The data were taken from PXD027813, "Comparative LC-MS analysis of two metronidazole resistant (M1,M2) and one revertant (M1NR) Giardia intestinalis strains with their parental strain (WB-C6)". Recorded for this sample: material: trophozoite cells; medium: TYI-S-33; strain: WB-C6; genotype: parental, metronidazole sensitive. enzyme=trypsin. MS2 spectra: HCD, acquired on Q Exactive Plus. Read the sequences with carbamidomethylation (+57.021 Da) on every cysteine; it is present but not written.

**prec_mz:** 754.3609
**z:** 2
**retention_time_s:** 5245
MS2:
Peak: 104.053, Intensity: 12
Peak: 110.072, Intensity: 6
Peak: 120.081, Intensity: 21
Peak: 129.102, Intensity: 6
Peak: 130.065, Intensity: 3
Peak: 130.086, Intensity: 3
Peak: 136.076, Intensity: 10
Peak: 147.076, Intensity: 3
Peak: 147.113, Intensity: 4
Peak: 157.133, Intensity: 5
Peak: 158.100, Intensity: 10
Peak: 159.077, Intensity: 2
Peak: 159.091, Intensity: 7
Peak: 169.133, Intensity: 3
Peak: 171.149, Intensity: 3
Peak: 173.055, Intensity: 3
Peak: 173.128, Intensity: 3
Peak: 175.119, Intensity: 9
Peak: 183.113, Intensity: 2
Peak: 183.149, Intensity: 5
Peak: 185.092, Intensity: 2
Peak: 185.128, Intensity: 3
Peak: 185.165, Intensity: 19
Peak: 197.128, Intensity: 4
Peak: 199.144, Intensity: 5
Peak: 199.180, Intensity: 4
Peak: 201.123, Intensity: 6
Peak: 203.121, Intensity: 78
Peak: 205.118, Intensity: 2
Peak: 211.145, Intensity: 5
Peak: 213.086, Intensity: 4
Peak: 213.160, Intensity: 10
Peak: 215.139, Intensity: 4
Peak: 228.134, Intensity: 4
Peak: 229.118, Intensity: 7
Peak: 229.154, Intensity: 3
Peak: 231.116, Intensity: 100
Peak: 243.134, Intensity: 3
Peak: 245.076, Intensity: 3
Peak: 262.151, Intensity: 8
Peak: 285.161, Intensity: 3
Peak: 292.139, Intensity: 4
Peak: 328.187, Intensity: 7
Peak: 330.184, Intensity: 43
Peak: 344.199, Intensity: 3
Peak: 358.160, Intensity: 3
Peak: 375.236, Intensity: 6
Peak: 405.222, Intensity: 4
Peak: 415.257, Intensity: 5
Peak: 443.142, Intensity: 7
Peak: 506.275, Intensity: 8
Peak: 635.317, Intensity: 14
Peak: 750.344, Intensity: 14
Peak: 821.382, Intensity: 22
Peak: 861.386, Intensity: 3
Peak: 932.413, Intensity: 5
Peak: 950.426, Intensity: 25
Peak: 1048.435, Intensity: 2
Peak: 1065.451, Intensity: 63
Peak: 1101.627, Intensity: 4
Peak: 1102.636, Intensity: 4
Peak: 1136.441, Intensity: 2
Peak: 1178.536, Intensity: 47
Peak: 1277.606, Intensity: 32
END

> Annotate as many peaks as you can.
| m/z | ion |
|---|---|
| 231.116 | b2 |
| 203.121 | a2 |
| 1065.451 | y9 |
| 1178.536 | y10 |
| 330.184 | b3 |
| 1277.606 | y11 |
| 950.426 | y8 |
| 821.382 | y7 |
| 185.165 | int VL-CO |
| 635.317 | y5 |
| 750.344 | y6 |
| 104.053 | imm(M) |
| 213.160 | int VL |
| 175.119 | y1 |
| 506.275 | y4 |
| 262.151 | y2 |
| 229.118 | int LD |
| 328.187 | int VLD |
| 201.123 | int LS |
| 375.236 | y3 |
| 932.413 | y8-H2O |
| 199.144 | int VV |
| 245.076 | int DE |
| 171.149 | int VV-CO |
| 173.128 | int LS-CO |
| 358.160 | int LDE |
| 183.113 | int LS-H2O |

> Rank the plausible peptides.
- MVVLDEADEMLSR (confident)

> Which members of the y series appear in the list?
y1, y2, y3, y4, y5, y6, y7, y8, y9, y10 and y11.